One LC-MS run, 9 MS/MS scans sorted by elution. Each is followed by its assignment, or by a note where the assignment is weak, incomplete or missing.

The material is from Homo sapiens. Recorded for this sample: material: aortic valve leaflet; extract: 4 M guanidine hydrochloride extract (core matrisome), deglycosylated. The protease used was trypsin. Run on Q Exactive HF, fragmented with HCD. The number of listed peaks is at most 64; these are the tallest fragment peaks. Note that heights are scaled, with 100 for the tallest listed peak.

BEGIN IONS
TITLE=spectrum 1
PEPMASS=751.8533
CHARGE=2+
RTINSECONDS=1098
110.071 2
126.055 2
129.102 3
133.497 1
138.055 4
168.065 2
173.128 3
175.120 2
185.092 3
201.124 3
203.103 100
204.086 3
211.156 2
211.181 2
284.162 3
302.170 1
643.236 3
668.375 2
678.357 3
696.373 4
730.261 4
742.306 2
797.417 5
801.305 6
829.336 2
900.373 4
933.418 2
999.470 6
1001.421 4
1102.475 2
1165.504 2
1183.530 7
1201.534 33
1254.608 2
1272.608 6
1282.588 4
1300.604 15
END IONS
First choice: VTTVASHTSDSDVPS (high)
Intensity explained: 80%
Peptide ends: one end was not made by the enzyme
Fragment matches: 110.071 immonium H; 173.128 a2; 185.092 y2-18; 201.124 b2; 203.103 y2; 284.162 b3-18; 302.170 b3; 668.375 a7; 678.357 b7-18; 696.373 b7; 797.417 b8; 999.470 b10; 1102.475 y11; 1183.530 b12-18; 1201.534 b12; 1272.608 a13; 1282.588 b13-18; 1300.604 b13

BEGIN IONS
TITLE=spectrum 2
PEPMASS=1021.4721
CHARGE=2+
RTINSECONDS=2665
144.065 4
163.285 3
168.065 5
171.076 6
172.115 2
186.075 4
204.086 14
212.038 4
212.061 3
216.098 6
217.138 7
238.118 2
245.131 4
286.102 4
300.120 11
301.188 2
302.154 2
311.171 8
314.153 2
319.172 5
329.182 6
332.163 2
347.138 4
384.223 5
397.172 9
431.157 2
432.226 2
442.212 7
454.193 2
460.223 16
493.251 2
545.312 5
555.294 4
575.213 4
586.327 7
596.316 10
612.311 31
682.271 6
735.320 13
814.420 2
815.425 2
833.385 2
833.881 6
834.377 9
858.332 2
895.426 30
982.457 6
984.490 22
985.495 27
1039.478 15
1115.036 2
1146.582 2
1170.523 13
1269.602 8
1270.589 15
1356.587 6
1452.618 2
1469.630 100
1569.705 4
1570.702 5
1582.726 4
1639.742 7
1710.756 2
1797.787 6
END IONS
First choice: MISAGLP(ox)GEMGSPGEP(ox)GPP(ox)GR (low); else MISAGLP(ox)GEMGSP(ox)GEP(ox)GPPGR (very low); else MISAGLP(ox)GEMGSP(ox)GEPGPP(ox)GR (very low)
Localization is not certain.
Fragment matches (top candidate): 171.076 int. P(ox)G; 216.098 int. SAG; 217.138 a2; 245.131 b2; 300.120 int. P(ox)GE; 314.153 b3-18; 329.182 int. ISAG; 332.163 b3; 397.172 int. PGEP(ox); 431.157 int. P(ox)GEM; 432.226 a5; 442.212 b5-18; 454.193 int. PGEP(ox)G; 460.223 b5; 555.294 b6-18; 575.213 int. P(ox)GEMGS; 612.311 y6; 735.320 y15^2; 895.426 y9; 982.457 y10; 1039.478 y11; 1170.523 y12; 1356.587 y14; 1452.618 y15-17; 1469.630 y15; 1582.726 y16; 1639.742 y17; 1710.756 y18; 1797.787 y19

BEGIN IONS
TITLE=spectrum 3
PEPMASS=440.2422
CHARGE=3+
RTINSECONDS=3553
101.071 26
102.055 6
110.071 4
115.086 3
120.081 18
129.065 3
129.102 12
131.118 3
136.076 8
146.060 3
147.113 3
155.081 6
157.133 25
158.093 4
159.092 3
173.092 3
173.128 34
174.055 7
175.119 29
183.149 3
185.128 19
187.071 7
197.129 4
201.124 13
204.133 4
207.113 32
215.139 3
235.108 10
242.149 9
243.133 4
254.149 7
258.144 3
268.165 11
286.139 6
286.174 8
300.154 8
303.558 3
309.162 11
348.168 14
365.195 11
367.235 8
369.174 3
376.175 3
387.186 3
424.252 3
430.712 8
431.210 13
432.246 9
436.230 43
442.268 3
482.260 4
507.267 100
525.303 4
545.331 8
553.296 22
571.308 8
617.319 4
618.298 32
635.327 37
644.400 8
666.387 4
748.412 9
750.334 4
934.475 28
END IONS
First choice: LATVGELQAAW(kyn)R (fairly high)
Intensity explained: 74%
Fragment matches: 101.071 immonium Q; 102.055 immonium E; 155.081 int. AT-18; 157.133 a2; 158.093 y1-17; 159.092 immonium W; 173.092 int. AT; 173.128 int. TV-28; 175.119 y1; 185.128 b2; 187.071 int. GE; 201.124 int. TV; 215.139 int. EL-28; 242.149 int. LQ; 243.133 int. EL; 258.144 int. TVG; 268.165 b3-18; 286.139 int. VGE; 286.174 b3; 300.154 int. GEL; 348.168 y2-17; 365.195 y2; 367.235 b4-18; 387.186 int. TVGE; 424.252 b5-18; 430.712 y7-17^2; 436.230 y3; 442.268 b5; 507.267 y4; 553.296 b6-18; 571.308 b6; 618.298 y5-17; 635.327 y5; 666.387 b7-18; 748.412 y6; 934.475 y8

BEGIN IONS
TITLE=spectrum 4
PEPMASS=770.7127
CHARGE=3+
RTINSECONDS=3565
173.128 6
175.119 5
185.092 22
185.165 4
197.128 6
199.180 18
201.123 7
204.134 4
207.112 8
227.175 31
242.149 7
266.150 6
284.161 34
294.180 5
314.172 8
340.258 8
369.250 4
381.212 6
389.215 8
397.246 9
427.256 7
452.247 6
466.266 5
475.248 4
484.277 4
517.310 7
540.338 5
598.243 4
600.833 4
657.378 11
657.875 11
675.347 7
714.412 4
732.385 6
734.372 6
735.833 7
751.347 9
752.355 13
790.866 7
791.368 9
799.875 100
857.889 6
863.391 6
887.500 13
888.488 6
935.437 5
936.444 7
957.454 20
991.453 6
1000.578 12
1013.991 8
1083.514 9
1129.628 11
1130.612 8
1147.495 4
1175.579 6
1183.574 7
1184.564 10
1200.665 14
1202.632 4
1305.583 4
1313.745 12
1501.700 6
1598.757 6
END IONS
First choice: SPVISIDPPSSTVQQGQDASFK + a sodium ion in place of a proton (+21.982 Da) (site open) (low)
Fragment matches: 173.128 int. IS-28; 185.092 b2; 197.128 int. PV; 201.123 int. IS; 266.150 b3-18; 284.161 b3; 294.180 y2; 369.250 a4; 381.212 y3; 397.246 b4; 452.247 y4; 466.266 b5-18; 484.277 b5; 751.347 y14^2; 790.866 y15-18^2; 791.368 y15-17^2; 799.875 y15^2; 888.488 b9-18; 957.454 y18^2; 1013.991 y19^2; 1501.700 y14; 1598.757 y15

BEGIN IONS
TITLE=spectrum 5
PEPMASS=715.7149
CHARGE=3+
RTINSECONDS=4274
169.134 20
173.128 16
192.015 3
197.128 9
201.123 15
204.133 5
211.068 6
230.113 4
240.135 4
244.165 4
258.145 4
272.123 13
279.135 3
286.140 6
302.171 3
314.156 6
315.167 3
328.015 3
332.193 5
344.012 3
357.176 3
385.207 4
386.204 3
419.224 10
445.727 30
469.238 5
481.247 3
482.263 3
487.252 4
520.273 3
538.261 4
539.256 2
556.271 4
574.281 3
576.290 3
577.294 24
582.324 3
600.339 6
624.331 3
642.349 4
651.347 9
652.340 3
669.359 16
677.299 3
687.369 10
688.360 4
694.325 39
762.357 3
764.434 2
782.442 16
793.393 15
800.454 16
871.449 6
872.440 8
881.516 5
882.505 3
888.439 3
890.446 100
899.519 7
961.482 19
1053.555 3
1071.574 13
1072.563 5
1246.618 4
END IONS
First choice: SLTQGSLIVGDLAPVN(deam)GTSQGK selected as M+2 (fairly high)
Intensity explained: 41%
Fragment matches: 173.128 a2; 201.123 b2; 204.133 y2; 240.135 int. GSL-18; 258.145 int. GSL; 272.123 int. VGD; 286.140 int. GDL; 302.171 b3; 315.167 y3-17; 332.193 y3; 357.176 int. GDLA; 385.207 int. IVGD; 386.204 int. QGSL; 419.224 y4; 469.238 b5-18; 487.252 b5; 520.273 y5; 556.271 b6-18; 574.281 b6; 577.294 y6; 669.359 b7-18; 687.369 b7; 782.442 b8-18; 800.454 b8; 881.516 b9-18; 888.439 y9; 899.519 b9; 1053.555 b11-18; 1071.574 b11; 1072.563 y11

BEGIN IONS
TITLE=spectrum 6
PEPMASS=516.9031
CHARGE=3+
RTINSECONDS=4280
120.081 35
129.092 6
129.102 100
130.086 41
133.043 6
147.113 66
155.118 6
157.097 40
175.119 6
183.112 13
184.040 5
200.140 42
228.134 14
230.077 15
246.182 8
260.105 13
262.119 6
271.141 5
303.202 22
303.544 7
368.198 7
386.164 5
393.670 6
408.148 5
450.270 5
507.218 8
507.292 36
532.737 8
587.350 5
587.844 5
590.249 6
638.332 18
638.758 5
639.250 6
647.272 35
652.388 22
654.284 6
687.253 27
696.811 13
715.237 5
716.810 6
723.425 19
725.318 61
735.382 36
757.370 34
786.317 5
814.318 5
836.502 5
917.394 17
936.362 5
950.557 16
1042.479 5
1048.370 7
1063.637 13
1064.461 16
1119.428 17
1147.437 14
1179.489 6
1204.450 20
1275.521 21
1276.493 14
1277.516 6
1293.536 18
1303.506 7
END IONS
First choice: VGVNDFC(cam)PMGFGVK + a sodium ion in place of a proton (+21.982 Da) (site open) (fairly high)
Fragment matches: 120.081 immonium F; 129.102 a2; 130.086 y1-17; 133.043 immonium C(cam); 147.113 y1; 157.097 b2; 246.182 y2; 262.119 int. GFG; 271.141 int. GVN; 303.202 y3; 368.198 y7^2; 408.148 int. GVND(na); 450.270 y4; 507.218 b5; 507.292 y5; 590.249 y10^2; 638.332 y6; 638.758 y11-17^2; 647.272 y11^2; 654.284 b6; 696.811 y12^2; 716.810 y13-17^2; 725.318 y13^2; 735.382 y7; 786.317 a7; 814.318 b7; 1042.479 y9; 1179.489 y10; 1275.521 y11-18; 1276.493 y11-17; 1293.536 y11; 1303.506 b12

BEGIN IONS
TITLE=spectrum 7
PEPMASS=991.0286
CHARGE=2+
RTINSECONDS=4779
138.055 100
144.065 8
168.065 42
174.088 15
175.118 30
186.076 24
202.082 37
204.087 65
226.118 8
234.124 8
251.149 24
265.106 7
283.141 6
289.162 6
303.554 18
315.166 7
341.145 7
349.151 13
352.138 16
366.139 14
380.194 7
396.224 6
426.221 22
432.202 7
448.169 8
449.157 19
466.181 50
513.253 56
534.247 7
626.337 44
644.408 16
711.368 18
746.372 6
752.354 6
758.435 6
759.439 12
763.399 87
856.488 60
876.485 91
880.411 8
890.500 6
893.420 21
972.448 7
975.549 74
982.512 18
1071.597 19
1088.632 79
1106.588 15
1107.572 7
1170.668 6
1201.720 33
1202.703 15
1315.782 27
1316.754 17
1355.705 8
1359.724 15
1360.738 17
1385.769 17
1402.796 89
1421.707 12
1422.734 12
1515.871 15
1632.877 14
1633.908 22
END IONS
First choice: NSFN(deam)ISNLLVLHLSHNR selected as M+2 (fairly high)
Intensity explained: 50%
Fragment matches: 174.088 a2; 175.118 y1; 202.082 b2; 251.149 int. LH; 289.162 y2; 315.166 int. ISN; 349.151 b3; 426.221 y3; 513.253 y4; 626.337 y5; 746.372 y6-17; 758.435 y13^2; 763.399 y6; 876.485 y7; 975.549 y8; 1071.597 y9-17; 1088.632 y9; 1201.720 y10; 1385.769 y12-17; 1402.796 y12; 1515.871 y13

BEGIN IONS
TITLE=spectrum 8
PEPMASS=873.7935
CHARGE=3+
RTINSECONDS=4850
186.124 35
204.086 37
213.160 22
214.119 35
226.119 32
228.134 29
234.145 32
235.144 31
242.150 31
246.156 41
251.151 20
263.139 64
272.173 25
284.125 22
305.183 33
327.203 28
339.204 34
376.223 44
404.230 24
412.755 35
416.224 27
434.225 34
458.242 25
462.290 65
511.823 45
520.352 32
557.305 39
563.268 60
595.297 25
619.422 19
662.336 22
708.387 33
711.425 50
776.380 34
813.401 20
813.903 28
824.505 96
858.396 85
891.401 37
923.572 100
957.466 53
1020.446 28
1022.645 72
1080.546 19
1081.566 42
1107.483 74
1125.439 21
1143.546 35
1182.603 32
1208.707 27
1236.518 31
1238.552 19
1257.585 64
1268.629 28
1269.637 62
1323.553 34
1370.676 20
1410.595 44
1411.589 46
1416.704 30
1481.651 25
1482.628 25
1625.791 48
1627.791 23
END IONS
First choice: KQFPPILVVLASSESEDNVEEASK selected as M+3 (fairly high)
Intensity explained: 47%
Fragment matches: 186.124 int. NV-28; 213.160 int. LV; 214.119 int. NV; 234.145 y2; 305.183 y3; 404.230 b3; 412.755 b7^2; 434.225 y4; 462.290 b8^2; 511.823 b9^2; 520.352 int. PPILV; 563.268 y5; 619.422 int. PPILVV; 662.336 y6; 711.425 b6; 776.380 y7; 824.505 b7; 891.401 y8; 923.572 b8; 1020.446 y9; 1022.645 b9; 1107.483 y10; 1236.518 y11; 1323.553 y12; 1410.595 y13; 1411.589 y13 isotope

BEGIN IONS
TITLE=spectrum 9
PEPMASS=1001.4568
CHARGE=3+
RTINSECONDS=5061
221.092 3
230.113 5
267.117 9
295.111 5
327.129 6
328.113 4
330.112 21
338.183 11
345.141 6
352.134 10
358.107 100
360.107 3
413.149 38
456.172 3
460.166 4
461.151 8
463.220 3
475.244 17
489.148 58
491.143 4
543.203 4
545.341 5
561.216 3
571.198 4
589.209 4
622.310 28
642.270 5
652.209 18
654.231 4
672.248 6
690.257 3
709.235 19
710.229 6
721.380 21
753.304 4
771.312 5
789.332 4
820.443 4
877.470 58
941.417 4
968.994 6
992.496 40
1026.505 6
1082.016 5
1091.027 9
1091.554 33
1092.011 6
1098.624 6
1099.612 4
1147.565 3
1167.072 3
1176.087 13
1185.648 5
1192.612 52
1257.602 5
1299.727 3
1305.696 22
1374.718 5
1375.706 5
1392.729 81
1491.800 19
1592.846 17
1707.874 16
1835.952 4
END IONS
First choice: C(pyrocam)DVMYGIEDTQDTVSLTVDGVVFHYR (medium)
Fragment matches: 221.092 int. YG; 230.113 int. TQ; 267.117 int. MY-28; 295.111 int. MY; 327.129 int. DTQ-18; 330.112 a3; 338.183 y2; 345.141 int. DTQ; 352.134 int. MYG; 358.107 b3; 460.166 int. DTQD; 461.151 a4; 463.220 int. YGIE; 475.244 y3; 489.148 b4; 622.310 y4; 652.209 b5; 709.235 b6; 721.380 y5; 820.443 y6; 877.470 y7; 968.994 y17^2; 992.496 y8; 1026.505 y18^2; 1082.016 y19-18^2; 1091.027 y19^2; 1147.565 y20^2; 1167.072 y21-18^2; 1176.087 y21^2; 1192.612 y10; 1257.602 y22^2; 1305.696 y11; 1374.718 y12-18; 1375.706 y12-17; 1392.729 y12; 1491.800 y13; 1592.846 y14; 1707.874 y15